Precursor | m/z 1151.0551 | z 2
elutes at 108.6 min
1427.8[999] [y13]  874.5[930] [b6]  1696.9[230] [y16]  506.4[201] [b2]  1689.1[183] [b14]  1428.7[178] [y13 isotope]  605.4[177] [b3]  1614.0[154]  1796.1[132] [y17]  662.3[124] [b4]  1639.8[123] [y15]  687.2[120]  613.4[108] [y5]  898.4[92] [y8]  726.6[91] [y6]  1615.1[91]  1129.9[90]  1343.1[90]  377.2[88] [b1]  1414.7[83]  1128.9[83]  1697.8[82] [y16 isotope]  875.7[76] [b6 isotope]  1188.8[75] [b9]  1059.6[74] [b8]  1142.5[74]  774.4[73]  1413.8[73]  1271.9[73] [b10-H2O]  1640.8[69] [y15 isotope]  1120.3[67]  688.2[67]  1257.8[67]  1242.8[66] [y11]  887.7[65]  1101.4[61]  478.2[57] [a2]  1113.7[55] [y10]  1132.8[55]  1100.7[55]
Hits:
1. [+229.1629]-FEVGPDGQETNTAIGMYSR: 99%
Elemental formula: C96[13C]4H154N25[15N]O34S
Theoretical neutral mass: 2300.0946 Da
Precursor mass error: +0.5 ppm
Explained intensity: 76%
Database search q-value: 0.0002
Protein match: Dynein heavy chain 17 (PAPYR_7802, A0ABQ8UEL3)
Order not fixed by the main ion series: P5-D6, G7-Q8, T10-N11, T12-A13, G15-R19

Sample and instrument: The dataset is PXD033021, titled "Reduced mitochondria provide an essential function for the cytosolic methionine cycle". Species of origin: Paratrimastix pyriformis. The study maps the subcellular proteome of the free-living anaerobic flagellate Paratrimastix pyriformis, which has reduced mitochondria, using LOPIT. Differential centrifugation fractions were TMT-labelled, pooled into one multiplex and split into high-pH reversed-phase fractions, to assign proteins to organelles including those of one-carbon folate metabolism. Recorded for this sample: material: cells; tmt channels: differential centrifugation subcellular fractions (LOPIT). The peptides result from digestion with trypsin. Instrument: Orbitrap Fusion (fragmentation by CID). Expect fragment mass errors of up to 0.5 m/z.